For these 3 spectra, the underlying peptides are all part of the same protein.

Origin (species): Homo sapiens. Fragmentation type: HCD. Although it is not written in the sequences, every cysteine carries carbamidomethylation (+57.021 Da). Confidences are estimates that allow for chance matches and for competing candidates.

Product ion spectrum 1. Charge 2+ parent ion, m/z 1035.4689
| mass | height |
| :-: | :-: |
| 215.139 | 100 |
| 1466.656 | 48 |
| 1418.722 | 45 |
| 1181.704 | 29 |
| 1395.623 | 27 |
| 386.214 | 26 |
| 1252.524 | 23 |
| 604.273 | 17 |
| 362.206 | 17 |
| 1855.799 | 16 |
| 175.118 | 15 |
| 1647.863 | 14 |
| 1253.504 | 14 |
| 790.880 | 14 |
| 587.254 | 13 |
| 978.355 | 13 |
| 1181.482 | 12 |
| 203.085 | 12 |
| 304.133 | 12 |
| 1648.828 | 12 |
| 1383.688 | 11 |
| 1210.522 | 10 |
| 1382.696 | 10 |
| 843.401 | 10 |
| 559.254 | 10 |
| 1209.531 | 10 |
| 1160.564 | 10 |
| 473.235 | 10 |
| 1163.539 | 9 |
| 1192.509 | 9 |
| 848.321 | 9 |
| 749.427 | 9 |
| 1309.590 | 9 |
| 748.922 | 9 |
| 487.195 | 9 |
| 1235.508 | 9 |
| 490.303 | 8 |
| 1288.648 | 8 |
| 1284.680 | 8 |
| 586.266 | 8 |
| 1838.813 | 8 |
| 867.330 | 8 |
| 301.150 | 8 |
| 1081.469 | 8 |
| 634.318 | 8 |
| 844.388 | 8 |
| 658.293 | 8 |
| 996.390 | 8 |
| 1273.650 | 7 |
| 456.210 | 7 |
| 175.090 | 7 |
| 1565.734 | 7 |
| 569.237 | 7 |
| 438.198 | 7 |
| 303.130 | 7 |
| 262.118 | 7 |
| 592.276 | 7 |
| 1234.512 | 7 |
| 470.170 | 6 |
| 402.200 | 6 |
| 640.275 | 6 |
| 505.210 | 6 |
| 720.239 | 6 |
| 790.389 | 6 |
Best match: AMTSNVASVQCDNSDKFPV
Match probability: 0.99
Annotation:
215.139	y2+
1466.656	y13+
1395.623	y12+
604.273	b6+
362.206	y3+
1855.799	b17+
587.254	b6-NH3+
203.085	b2+
304.133	b3+
843.401	b9-H2O+
1209.531	y10+
1192.509	y10-NH3+
487.195	b5-H2O+
490.303	y4+
586.266	b6-H2O+
301.150	internal SNV
1081.469	y9+
844.388	b9-NH3+
658.293	b7-NH3+
175.090	a2+
1565.734	y14+
303.130	internal TSN
402.200	internal TSNV
505.210	b5+

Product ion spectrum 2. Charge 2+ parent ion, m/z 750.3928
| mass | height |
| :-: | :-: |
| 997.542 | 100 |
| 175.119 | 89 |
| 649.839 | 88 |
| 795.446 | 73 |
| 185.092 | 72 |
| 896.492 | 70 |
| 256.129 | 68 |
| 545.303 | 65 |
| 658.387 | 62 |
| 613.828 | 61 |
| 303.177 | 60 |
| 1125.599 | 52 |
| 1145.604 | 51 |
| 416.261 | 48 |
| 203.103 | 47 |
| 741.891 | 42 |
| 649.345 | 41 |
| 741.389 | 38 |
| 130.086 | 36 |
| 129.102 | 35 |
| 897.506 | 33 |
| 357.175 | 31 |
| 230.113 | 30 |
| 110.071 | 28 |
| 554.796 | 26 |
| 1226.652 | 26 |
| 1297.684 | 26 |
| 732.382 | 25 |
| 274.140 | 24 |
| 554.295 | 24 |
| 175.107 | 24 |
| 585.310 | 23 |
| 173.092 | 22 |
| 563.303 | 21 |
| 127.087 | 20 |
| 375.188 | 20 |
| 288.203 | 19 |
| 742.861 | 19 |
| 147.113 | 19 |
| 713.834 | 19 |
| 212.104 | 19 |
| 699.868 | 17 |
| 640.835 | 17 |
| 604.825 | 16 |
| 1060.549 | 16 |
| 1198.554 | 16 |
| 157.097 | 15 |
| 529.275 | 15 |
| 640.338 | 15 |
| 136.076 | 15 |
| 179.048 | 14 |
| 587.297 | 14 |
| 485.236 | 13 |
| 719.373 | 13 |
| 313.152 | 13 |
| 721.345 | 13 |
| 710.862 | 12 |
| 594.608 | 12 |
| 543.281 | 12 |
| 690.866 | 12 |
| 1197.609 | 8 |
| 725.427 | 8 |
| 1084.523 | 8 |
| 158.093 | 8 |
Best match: TTATQTTHLELQR
Match probability: 0.99
Annotation:
997.542	y8+
175.119	y1+
795.446	y6+
185.092	b2-H2O+
896.492	y7+
256.129	b3-H2O+
545.303	y4+
658.387	y5+
613.828	y10++
303.177	y2+
1125.599	y9+
416.261	y3+
203.103	b2+
741.891	prec-H2O++ 13C
649.345	y11++
741.389	prec-H2O++
357.175	b4-H2O+
230.113	internal TQ
110.071	imm H
554.796	y9-NH3++
1226.652	y10+
1297.684	y11+
274.140	b3+
554.295	y9-H2O++
175.107	a2+
173.092	internal TA
563.303	y9++
375.188	b4+
212.104	internal TQ-H2O
699.868	y12++
640.835	y11-NH3++
604.825	y10-H2O++
640.338	y11-H2O++
485.236	b5-H2O+
690.866	y12-H2O++
1197.609	b11+
1084.523	b10+
158.093	y1-NH3+

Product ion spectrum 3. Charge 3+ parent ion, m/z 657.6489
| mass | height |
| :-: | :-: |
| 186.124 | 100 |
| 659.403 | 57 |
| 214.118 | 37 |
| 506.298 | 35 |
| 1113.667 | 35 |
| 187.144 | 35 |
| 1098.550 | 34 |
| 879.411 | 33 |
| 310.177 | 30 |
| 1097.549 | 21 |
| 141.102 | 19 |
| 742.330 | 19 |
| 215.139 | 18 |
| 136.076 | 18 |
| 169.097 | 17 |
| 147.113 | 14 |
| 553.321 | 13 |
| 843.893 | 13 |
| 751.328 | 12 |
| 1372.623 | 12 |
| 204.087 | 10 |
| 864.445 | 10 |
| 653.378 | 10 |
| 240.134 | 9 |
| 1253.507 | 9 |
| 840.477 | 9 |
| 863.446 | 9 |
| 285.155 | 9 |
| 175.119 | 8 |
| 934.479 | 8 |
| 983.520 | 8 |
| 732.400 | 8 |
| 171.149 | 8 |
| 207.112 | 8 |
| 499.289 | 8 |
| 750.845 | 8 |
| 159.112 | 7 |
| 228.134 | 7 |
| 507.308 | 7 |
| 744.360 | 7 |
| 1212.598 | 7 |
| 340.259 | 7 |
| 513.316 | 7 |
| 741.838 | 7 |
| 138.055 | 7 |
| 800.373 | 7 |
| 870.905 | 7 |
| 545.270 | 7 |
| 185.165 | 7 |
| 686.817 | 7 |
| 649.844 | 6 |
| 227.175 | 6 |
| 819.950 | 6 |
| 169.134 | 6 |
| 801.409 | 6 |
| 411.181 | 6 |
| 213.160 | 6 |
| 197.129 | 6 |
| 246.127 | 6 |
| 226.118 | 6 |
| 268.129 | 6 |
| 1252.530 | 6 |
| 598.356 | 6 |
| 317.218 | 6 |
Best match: NVASVQCDNSDKFPVYK
Match probability: 0.99
Annotation:
186.124	a2+
214.118	b2+
506.298	y4+
879.411	y15++
310.177	y2+
1097.549	y9+
742.330	b7-NH3+
136.076	imm Y
147.113	y1+
843.893	y14++
1372.623	y11+
285.155	b3+
983.520	y8+
750.845	y12++
228.134	internal VQ
1212.598	y10+
741.838	y12-H2O++
800.373	y13++
870.905	y15-NH3++
686.817	y11++
169.134	internal PV-CO
197.129	internal PV
268.129	b3-NH3+

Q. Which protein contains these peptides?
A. Platelet glycoprotein Ib alpha chain (GP1BA, P07359).

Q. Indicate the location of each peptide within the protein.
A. AMTSNVASVQCDNSDKFPV (254-272), NVASVQCDNSDKFPVYK (258-274), TTATQTTHLELQR (572-584).

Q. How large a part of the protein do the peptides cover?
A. The peptides include 34 of the 652 residues of the protein (5%).